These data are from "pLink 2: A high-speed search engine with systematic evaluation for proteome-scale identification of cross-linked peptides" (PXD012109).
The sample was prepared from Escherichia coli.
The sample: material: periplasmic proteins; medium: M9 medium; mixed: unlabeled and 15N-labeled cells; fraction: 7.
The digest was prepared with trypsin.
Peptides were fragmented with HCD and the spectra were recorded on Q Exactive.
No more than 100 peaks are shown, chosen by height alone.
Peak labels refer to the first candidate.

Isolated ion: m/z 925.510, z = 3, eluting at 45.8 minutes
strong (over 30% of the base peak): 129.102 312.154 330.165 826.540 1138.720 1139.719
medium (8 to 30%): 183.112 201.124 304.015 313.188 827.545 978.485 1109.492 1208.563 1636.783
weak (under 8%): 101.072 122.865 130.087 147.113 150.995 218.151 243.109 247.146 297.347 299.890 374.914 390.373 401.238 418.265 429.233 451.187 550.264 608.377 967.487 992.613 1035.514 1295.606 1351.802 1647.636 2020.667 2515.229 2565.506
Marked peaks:
1138.720: y11
1139.719: y11 iso1
826.540: y8
129.102: y1-H2O
312.154: b3-H2O
330.165: b3
1636.783: b15
183.112: b2-H2O
201.124: b2
313.188: PSK internal
978.485: b9
827.545: y8 iso1
147.113: y1
429.233: b4
243.109: QN internal
1295.606: b12
218.151: y2
550.264: PTHDV internal
401.238: y4-NH3
1035.514: b10
101.072: Q immonium
418.265: y4
130.087: y1-NH3
608.377: PSKPVV internal
Best match: ISQ[Deamidated]VPTHDVGPYQNVPSKPVVILSAK [good, 90%]
Modified residues: deamidation on Q3
Molecular formula: C126H204N32O38
Calculated monoisotopic mass: 2773.5014 Da
Cleavages seen: 11 of 25
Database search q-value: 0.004
Protein's organism: Escherichia coli
Neutral mass: 2773.508 Da
Order not shown by the fragments: I1-S2, P5-V9, P11-Y12, Q13-V15, P16-K18, P19-I22, L23-S24